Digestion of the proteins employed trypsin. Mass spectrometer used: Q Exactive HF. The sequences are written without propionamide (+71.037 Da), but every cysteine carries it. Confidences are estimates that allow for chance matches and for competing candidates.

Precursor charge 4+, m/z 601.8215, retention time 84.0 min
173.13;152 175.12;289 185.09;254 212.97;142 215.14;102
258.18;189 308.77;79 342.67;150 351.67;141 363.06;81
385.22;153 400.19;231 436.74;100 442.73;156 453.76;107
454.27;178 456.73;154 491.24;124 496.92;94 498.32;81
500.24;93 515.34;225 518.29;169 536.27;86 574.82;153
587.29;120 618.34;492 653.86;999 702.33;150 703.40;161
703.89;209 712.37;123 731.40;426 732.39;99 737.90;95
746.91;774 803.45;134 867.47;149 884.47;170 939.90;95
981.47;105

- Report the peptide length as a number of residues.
  Residues: 21.

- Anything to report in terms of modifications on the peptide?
  No, there is none to report.

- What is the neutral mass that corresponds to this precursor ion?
  Result 2403.257 Da; calc: (m/z − 1.00728) × 4.

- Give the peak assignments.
  175.12 y1
185.09 a2
258.18 y4^2+
351.67 b6^2+
400.19 b7^2+
453.76 y7^2+
456.73 b8^2+
491.24 b9-H2O^2+
498.32 y4-NH3
500.24 b9^2+
515.34 y4
518.29 y8^2+
574.82 y9^2+
618.34 y10^2+
653.86 y11^2+
702.33 b6
703.40 y12^2+
731.40 y19^3+
737.90 y13-H2O^2+
746.91 y13^2+
803.45 y14^2+
981.47 b9-H2O

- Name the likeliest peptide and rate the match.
  DPGERFPLSVASIEYLDALRR (99%)

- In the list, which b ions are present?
  b6, b7, b8 and b9.

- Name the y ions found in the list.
  y1, y4, y7, y8, y9, y10, y11, y12, y13, y14 and y19.